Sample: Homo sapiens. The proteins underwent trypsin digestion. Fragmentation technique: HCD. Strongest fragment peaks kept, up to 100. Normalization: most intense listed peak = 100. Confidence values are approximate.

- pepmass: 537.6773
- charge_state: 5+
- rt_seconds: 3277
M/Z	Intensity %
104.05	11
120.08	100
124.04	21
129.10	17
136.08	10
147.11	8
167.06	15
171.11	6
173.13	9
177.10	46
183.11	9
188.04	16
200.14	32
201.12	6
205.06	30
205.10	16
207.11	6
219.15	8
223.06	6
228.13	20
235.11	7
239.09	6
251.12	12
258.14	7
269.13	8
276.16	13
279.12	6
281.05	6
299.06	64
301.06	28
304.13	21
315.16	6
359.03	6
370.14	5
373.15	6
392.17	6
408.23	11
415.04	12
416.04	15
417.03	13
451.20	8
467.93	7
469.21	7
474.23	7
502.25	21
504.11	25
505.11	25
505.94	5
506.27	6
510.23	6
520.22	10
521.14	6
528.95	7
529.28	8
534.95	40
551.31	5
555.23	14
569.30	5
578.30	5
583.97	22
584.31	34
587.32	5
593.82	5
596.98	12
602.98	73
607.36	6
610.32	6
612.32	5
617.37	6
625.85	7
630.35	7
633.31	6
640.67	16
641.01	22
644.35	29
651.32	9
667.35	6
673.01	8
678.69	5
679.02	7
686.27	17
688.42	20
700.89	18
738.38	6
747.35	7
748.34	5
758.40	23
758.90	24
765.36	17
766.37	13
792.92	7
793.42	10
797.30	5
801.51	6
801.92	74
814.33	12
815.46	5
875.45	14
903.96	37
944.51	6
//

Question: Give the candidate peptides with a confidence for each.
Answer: GM(+15.99)VFSINLGFSDLTNKEGKKPEEK
Estimated confidence: 99%
Next best: none in contention

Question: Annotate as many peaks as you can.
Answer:
147.11 y1
276.16 y2
502.25 y4
630.35 y5
815.46 y7
408.23 y7 2+
944.51 y8
593.82 y10 2+
644.35 y11 2+
700.89 y12 2+
758.40 y13 2+
505.94 y13 3+
801.92 y14 2+
534.95 y14 3+
875.45 y15 2+
583.97 y15 3+
903.96 y16 2+
602.98 y16 3+
640.67 y17 3+
678.69 y18 3+
205.06 b2
304.13 b3
451.20 b4
651.32 b6
765.36 b7
129.10 y1-H2O
258.14 y2-H2O
792.92 y14-H2O 2+
474.23 b5-CH4SO
520.22 b5-H2O
587.32 b6-CH4SO
633.31 b6-H2O
747.35 b7-H2O
748.34 b7-NH3
171.11 int LG
173.13 int SI-CO
177.10 int GF-CO
183.11 int SI-H2O
200.14 int IN-CO
201.12 int SI
205.10 int GF
207.11 int FS-CO
228.13 int IN
235.11 int FS
315.16 int SIN
104.05 immonium M
120.08 immonium F
506.27 y13 3+ M+1
584.31 y15 3+ M+1
641.01 y17 3+ M+1
679.02 y18 3+ M+1
758.90 y13 2+ M+1
793.42 y14-H2O 2+ M+1